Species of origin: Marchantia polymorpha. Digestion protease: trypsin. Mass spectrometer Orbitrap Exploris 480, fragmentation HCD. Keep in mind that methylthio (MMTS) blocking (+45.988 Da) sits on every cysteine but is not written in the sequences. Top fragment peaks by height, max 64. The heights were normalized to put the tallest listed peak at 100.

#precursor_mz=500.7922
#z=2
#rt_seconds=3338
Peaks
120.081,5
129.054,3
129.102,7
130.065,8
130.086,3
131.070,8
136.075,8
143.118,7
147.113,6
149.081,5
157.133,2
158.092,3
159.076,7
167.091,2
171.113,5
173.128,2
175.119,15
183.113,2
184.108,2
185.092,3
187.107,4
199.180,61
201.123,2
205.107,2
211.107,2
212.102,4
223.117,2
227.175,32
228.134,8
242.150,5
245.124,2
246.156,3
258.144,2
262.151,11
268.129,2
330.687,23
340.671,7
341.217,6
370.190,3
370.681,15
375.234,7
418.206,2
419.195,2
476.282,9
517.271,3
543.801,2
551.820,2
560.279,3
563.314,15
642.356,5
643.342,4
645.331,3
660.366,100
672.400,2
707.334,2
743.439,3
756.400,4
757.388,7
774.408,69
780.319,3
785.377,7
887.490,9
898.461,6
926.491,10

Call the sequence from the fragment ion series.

Given a precursor m/z of 500.7922 and a charge of 2+, the neutral mass equals 999.570 Da.

y ladder (C-terminus first), start = water + proton (19.018):
y1 175.119: +156.101 = R
y2 262.151: +87.032 = S
y3 375.234: +113.083 = L/I
y4 476.282: +101.048 = T
y5 563.314: +87.032 = S
y6 660.366: +97.052 = P
y7 774.408: +114.042 = N
y8 887.490: +113.082 = L/I
Whole peptide (MH+) minus the last y ion: 113.09 = L/I

b ladder (N-terminus first), start = proton (1.007):
b2 227.175: +226.168 = a gap consistent with L/I + L/I
b3 341.217: +114.042 = N

Peptide matched to the spectrum: LLNPSTLSR, computed mass 999.571 Da. Caveat: nothing in these steps tells L from I.

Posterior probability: 0.99
Fragment matches: y1 = 175.12, y2 = 262.15, y3 = 375.23, y4 = 476.28, y5 = 563.31, y6 = 660.37, y6++ = 330.69, y7 = 774.41, y8 = 887.49, b2 = 227.18, b3 = 341.22, y1-NH3 = 158.09, y2-NH3 = 245.12, y6-H2O = 642.36, y6-NH3 = 643.34, y7-H2O = 756.40, y7-NH3 = 757.39, a2 = 199.18, int(LS-CO) = 173.13, int(LS-H2O) = 183.11, int(NP-CO) = 184.11, int(PS) = 185.09, int(LS) = 201.12, int(NP) = 212.10, int(LN) = 228.13